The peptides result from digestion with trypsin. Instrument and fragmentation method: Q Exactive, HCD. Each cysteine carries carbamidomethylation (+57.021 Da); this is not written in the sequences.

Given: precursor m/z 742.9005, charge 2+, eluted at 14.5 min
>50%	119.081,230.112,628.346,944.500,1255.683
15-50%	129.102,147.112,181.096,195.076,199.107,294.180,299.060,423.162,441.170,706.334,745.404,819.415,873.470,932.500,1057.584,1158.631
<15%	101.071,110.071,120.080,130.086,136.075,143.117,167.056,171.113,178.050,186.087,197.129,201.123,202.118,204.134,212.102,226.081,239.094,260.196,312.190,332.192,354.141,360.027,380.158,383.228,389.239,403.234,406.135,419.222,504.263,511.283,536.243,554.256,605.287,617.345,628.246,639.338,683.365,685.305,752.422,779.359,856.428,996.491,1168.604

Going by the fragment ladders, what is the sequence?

With a charge of 2+, the precursor at m/z 742.9005 amounts to 1483.786 Da as a neutral molecule.

Starting from water plus a proton (19.018), the y series reads from the C-terminus:
y1 147.112: +128.094 = K
y2 260.196: +113.084 = L/I
y3 389.239: +129.043 = E
y4 504.263: +115.024 = D
y5 617.345: +113.082 = L/I
y6 745.404: +128.059 = Q
y7 873.470: +128.066 = Q
y8 944.500: +71.030 = A
y9 1057.584: +113.084 = L/I
y10 1158.631: +101.047 = T
y11 1255.683: +97.052 = P
Subtract the last y ion from the whole peptide (MH+): 229.11 = a gap, perhaps Q + T

The steps fix [229.11]PTLAQQLDELK, where a mass stands for residues that they leave open. Each L may be isoleucine.

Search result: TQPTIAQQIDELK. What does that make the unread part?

229.11 Da is TQ, whose residues add up to 229.106.
Its calculated mass is 1483.788 Da, and the precursor gives 1483.786.

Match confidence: 99%
Assignments:
mz,ion
101.071,Q immonium
129.102,y1-H2O
130.086,y1-NH3
147.112,y1
171.113,PT-CO internal
181.096,PT-H2O internal
199.107,PT internal
202.118,a2
212.102,b2-H2O
230.112,b2
260.196,y2
294.180,PTI-H2O internal
312.190,PTI internal
383.228,PTIA internal
389.239,y3
504.263,y4
511.283,PTIAQ internal
617.345,y5
628.346,y11 2+
683.365,y12-H2O 2+
745.404,y6
873.470,y7
944.500,y8
1057.584,y9
1158.631,y10
1255.683,y11